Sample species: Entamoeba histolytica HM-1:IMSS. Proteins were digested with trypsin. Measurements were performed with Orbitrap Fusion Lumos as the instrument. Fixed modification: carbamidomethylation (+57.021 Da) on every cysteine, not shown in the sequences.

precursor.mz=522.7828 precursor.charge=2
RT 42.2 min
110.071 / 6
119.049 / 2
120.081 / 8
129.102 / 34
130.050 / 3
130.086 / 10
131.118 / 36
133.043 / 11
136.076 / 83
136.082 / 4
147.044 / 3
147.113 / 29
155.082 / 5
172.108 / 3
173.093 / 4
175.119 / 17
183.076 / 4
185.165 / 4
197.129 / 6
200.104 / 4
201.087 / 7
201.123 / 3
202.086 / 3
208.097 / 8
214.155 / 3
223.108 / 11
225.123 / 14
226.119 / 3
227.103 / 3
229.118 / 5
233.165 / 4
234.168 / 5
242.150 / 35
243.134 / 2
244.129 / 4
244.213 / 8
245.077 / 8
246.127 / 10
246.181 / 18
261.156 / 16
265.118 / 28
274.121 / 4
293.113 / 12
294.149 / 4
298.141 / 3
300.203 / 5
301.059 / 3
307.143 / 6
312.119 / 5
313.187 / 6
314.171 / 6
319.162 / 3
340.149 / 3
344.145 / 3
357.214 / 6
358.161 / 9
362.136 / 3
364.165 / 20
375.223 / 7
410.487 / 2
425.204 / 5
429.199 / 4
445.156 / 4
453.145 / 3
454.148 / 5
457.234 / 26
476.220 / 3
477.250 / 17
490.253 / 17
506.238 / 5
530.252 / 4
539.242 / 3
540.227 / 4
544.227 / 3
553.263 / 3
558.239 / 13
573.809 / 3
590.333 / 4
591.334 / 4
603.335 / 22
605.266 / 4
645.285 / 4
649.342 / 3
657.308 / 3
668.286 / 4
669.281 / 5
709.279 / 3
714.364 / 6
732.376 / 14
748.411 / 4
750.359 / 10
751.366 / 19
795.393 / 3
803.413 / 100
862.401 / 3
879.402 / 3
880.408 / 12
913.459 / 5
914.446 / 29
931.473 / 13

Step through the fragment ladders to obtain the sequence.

The 2+ precursor ion, m/z 522.7828, has neutral mass 1043.551 Da.

Take water plus a proton (19.018) as the start and read the y series from the C-terminus:
y1 147.113: +128.095 = K
y2 246.181: +99.068 = V
y3 375.223: +129.042 = E
y4 490.253: +115.030 = D
y5 603.335: +113.082 = L/I
y6 732.376: +129.041 = E
y7 803.413: +71.037 = A
y8 931.473: +128.060 = Q
Remainder from the last y ion to MH+: 113.09 = L/I

b fragments, read from the N-terminus, starting with one proton (1.007):
b2 242.150: +241.143 = possibly L/I + Q (order not shown)
b3 313.187: +71.037 = A

The peptide matched here is IQAELDEVK; its mass is calculated as 1043.550 Da. Caveat: nothing in these steps tells L from I.

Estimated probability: 0.99
Matched peaks: y1-H2O at 129.102 | y1-NH3 at 130.086 | y1 at 147.113 | a2 at 214.155 | b2-NH3 at 225.123 | b2 at 242.150 | y2 at 246.181 | b3 at 313.187 | internal AEL at 314.171 | internal ELD-H2O at 340.149 | internal DEV at 344.145 | y3-H2O at 357.214 | internal ELD at 358.161 | y3 at 375.223 | b4-NH3 at 425.204 | internal AELD at 429.199 | y8-H2O++ at 457.234 | y4 at 490.253 | y5 at 603.335 | y6-H2O at 714.364 | y6 at 732.376 | y7 at 803.413 | y8-H2O at 913.459 | y8-NH3 at 914.446 | y8 at 931.473
Probable second peptide in the scan: YECIIGCK, 2+, precursor 521.74. Ions: b2 at 293.113 | y2 at 307.143 | y3 at 364.165 | b3 at 453.145 | y4 at 477.250 | y5 at 590.333 | y6 at 750.359 | y7 at 879.402